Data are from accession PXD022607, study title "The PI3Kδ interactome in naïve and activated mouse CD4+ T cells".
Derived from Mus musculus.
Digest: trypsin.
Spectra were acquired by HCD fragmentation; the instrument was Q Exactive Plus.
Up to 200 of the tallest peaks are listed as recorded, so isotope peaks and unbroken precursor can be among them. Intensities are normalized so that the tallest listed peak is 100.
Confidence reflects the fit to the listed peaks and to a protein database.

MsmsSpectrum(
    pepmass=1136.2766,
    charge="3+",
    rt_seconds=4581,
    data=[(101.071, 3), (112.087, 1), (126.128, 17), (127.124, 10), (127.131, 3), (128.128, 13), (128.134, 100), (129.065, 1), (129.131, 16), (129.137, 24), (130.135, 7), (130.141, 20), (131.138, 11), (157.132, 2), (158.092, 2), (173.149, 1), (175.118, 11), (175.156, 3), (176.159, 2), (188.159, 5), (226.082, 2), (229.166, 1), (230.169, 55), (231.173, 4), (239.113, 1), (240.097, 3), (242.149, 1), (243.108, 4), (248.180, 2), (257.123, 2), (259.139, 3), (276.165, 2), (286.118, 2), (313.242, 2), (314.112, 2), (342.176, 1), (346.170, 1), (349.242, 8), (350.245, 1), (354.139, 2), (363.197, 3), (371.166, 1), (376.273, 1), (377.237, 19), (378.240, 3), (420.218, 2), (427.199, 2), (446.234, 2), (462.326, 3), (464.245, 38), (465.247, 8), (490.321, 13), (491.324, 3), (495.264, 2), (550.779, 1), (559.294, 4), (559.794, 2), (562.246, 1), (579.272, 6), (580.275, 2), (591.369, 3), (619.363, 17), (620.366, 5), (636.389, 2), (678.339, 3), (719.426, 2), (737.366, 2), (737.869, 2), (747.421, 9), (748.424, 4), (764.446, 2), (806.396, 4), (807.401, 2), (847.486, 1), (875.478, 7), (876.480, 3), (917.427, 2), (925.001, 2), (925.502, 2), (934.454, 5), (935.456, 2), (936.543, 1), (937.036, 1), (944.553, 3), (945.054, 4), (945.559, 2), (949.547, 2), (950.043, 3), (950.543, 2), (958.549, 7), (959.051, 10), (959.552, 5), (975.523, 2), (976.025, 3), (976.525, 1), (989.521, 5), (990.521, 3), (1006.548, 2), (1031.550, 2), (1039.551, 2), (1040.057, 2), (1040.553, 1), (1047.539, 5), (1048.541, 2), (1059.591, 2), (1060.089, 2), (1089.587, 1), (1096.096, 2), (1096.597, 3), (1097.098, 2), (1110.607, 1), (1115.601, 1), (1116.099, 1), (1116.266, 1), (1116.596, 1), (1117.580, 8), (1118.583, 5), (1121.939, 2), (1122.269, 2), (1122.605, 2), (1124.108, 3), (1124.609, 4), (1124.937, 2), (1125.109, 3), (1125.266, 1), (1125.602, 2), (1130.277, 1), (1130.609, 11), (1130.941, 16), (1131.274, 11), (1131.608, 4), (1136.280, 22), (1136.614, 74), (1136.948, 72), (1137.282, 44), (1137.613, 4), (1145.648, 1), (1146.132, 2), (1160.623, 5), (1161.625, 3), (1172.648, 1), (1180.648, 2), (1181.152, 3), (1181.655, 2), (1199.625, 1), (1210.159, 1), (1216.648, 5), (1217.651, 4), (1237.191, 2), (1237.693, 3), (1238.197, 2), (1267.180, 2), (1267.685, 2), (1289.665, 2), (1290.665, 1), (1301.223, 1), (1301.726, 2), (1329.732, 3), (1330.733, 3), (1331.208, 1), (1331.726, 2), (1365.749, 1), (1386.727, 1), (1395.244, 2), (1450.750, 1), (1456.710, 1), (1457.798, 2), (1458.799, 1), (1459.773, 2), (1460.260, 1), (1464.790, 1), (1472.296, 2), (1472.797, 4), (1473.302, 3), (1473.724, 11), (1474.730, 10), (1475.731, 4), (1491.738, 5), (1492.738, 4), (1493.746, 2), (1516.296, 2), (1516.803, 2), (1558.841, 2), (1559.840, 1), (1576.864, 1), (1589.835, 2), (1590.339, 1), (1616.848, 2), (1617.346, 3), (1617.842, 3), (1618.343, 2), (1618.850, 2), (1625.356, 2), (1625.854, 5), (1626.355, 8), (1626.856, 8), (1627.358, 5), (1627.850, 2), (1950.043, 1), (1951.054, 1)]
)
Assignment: (tmt)-FLEQQNQVLQTK(tmt)W(ox)ELLQQVDTSTR
Probability correct: 0.90
Chemical formula: C145[13C]8H246N38[15N]2O47; Theoretical neutral mass: 3405.8298 Da; Mass error: -6.4 ppm; Explained intensity: 87%; Cleavages seen: 23 of 23; Source protein: Keratin, type II cytoskeletal 1 (KRT1, P04264); Position in protein: 200-223; Taxon: Homo sapiens; Measured neutral mass: 3405.808 Da; Order not fixed by the main ion series: none
Ions assigned:
m/z 101.071: immonium Q
m/z 112.087: immonium R-NH3
m/z 126.128: tag reporter
m/z 127.124: tag reporter
m/z 127.131: tag reporter
m/z 128.128: tag reporter
m/z 128.134: tag reporter
m/z 129.131: tag reporter
m/z 129.137: tag reporter
m/z 130.135: tag reporter
m/z 130.141: tag reporter
m/z 131.138: tag reporter
m/z 158.092: y1-NH3+
m/z 175.118: y1+
m/z 230.169: intact tag
m/z 231.173: intact tag iso1
m/z 242.149: internal LQ
m/z 243.108: internal QN
m/z 257.123: internal QQ
m/z 259.139: y2-NH3+
m/z 276.165: y2+
m/z 342.176: internal NQV
m/z 346.170: y3-NH3+
m/z 349.242: a1+
m/z 350.245: a1+ iso1
m/z 363.197: y3+
m/z 371.166: internal QQN
m/z 377.237: b1+
m/z 378.240: b1+ iso1
m/z 446.234: y4-H2O+
m/z 462.326: a2+
m/z 464.245: y4+
m/z 465.247: y4+ iso1
m/z 490.321: b2+
m/z 491.324: b2+ iso1
m/z 562.246: y5-NH3+
m/z 579.272: y5+
m/z 580.275: y5+ iso1
m/z 591.369: a3+
m/z 619.363: b3+
m/z 620.366: b3+ iso1
m/z 678.339: y6+
m/z 719.426: a4+
m/z 737.366: y12-H2O++
m/z 737.869: y12-H2O++ iso1
m/z 747.421: b4+
m/z 748.424: b4+ iso1
m/z 806.396: y7+
m/z 807.401: y7+ iso1
m/z 847.486: a5+
m/z 875.478: b5+
m/z 876.480: b5+ iso1
m/z 917.427: y8-NH3+
m/z 925.001: y13++
m/z 925.502: y13++ iso1
m/z 934.454: y8+
m/z 935.456: y8+ iso1
m/z 949.547: b12-H2O++
m/z 950.043: b12-NH3++
m/z 950.543: b12-NH3++ iso1
m/z 958.549: b12++
m/z 959.051: b12++ iso1
m/z 959.552: b12++ iso2
m/z 975.523: y14++
m/z 976.025: y14++ iso1
m/z 976.525: y14++ iso2
m/z 989.521: b6+
m/z 990.521: b6+ iso1
m/z 1039.551: y15++
m/z 1040.057: y15++ iso1
m/z 1040.553: y15++ iso2
m/z 1047.539: y9+
m/z 1048.541: y9+ iso1
m/z 1059.591: b13++
m/z 1060.089: b13++ iso1
m/z 1089.587: a7+
m/z 1096.096: y16++
m/z 1096.597: y16++ iso1
m/z 1097.098: y16++ iso2
m/z 1115.601: b14-NH3++
m/z 1116.099: b14-NH3++ iso1
m/z 1116.596: b14-NH3++ iso2
m/z 1117.580: b7+
m/z 1118.583: b7+ iso1
m/z 1124.108: b14++
m/z 1124.609: b14++ iso1
m/z 1125.109: b14++ iso2
m/z 1125.602: b14++ iso3
m/z 1130.277: parent-H2O+++
m/z 1130.609: parent-NH3+++
m/z 1130.941: parent-NH3+++ iso1
m/z 1131.274: parent-NH3+++ iso2
m/z 1131.608: parent-NH3+++ iso3
m/z 1136.280: parent+++
m/z 1136.614: parent+++ iso1
m/z 1136.948: parent+++ iso2
m/z 1137.282: parent+++ iso3
m/z 1160.623: y10+
m/z 1161.625: y10+ iso1
m/z 1180.648: b15++
m/z 1181.152: b15++ iso1
m/z 1181.655: b15++ iso2
m/z 1199.625: b8-NH3+
m/z 1216.648: b8+
m/z 1217.651: b8+ iso1
m/z 1237.191: b16++
m/z 1237.693: b16++ iso1
m/z 1238.197: b16++ iso2
m/z 1289.665: y11+
m/z 1290.665: y11+ iso1
m/z 1301.223: b17++
m/z 1301.726: b17++ iso1
m/z 1329.732: b9+
m/z 1330.733: b9+ iso1
m/z 1331.726: b9+ iso2
m/z 1450.750: y22-NH3++
m/z 1457.798: b10+
m/z 1458.799: b10+ iso1
m/z 1472.296: b20++
m/z 1472.797: b20++ iso1
m/z 1473.302: b20++ iso2
m/z 1473.724: y12-H2O+
m/z 1474.730: y12-H2O+ iso1
m/z 1475.731: y12-H2O+ iso2
m/z 1491.738: y12+
m/z 1492.738: y12+ iso1
m/z 1493.746: y12+ iso2
m/z 1558.841: b11+
m/z 1559.840: b11+ iso1
m/z 1616.848: b23++
m/z 1617.346: b23++ iso1
m/z 1617.842: b23++ iso2
m/z 1618.343: b23++ iso3
m/z 1950.043: y14+
m/z 1951.054: y14+ iso1